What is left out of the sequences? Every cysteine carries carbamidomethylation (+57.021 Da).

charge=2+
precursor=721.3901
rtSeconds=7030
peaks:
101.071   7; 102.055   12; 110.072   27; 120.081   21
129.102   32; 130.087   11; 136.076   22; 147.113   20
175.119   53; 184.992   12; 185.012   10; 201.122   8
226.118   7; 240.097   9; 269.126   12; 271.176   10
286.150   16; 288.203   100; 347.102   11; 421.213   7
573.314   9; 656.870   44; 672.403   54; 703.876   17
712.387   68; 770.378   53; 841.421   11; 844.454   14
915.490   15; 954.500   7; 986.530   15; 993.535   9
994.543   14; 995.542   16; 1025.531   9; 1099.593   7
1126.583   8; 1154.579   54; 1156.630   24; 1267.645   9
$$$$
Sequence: ERGLAAGDAIAEIR (0.99)
Formula: C60H104N20O21
Precursor error: -2.0 ppm
Matched intensity: 68%
Backbone bonds with an ion: 11 of 13
Measured neutral mass: 1440.766 Da
Peaks accounted for: {"288.203": "y(2)+", "712.387": "parent-H2O++", "1154.579": "b(12)+", "672.403": "y(6)+", "770.378": "b(8)+", "175.119": "y(1)+", "656.870": "y(13)++", "1156.630": "y(12)+", "286.150": "b(2)+", "986.530": "y(10)+", "915.490": "y(9)+", "844.454": "y(8)+", "269.126": "b(2)-NH3+", "102.055": "a(1)+", "841.421": "b(9)+", "271.176": "y(2)-NH3+", "1025.531": "b(11)+", "1126.583": "a(12)+", "954.500": "b(10)+", "421.213": "b(9)++"}

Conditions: The biological source of the sample is Homo sapiens. Sample details: material: high-grade serous ovarian tumour tissue; clinical group: high-grade serous ovarian cancer. Proteins were subjected to digestion with trypsin. The data were collected using HCD fragmentation.